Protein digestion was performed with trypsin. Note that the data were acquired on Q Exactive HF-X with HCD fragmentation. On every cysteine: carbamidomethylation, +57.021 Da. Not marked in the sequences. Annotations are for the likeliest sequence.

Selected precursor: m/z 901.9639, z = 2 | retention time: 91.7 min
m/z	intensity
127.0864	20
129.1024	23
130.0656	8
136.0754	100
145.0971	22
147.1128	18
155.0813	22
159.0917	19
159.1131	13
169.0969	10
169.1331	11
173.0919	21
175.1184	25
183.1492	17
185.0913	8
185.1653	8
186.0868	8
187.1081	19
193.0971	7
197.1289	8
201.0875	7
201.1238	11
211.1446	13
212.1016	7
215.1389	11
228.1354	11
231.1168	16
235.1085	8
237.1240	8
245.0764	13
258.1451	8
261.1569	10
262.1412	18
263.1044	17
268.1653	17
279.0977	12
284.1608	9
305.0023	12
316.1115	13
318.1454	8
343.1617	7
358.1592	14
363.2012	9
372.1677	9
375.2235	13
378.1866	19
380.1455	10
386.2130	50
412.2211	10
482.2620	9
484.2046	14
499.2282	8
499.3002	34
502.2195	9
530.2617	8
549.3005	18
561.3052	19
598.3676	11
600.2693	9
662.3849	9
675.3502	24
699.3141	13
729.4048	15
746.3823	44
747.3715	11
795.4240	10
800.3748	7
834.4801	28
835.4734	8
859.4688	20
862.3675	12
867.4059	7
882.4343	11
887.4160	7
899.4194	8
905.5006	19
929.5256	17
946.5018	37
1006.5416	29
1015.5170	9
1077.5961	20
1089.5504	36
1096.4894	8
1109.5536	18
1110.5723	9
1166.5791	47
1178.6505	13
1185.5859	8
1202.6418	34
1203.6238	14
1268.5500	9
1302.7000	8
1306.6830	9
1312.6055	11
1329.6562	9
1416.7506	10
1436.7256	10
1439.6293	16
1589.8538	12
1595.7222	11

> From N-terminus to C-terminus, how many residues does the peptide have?
16 residues.

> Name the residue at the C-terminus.
Arginine [R].

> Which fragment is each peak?
175.1184: y1 +R, 386.2130: y3 +PN, 499.3002: y4 +L, 598.3676: y5 +V, 729.4048: y6 +M, 929.5256: y8 +SI, 1089.5504: y9 +C, 1202.6418: y10 +I, 1416.7506: y12 +DV, 187.1081: b2 +SV, 258.1451: b3 +A, 502.2195: b5 +ED, 169.0969: b2-H2O, 484.2046: b5-H2O, 159.1131: a2

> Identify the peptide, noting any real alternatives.
* SVAEDVICSIMVLPNR, probability 0.99

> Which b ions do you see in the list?
b2, b3 and b5.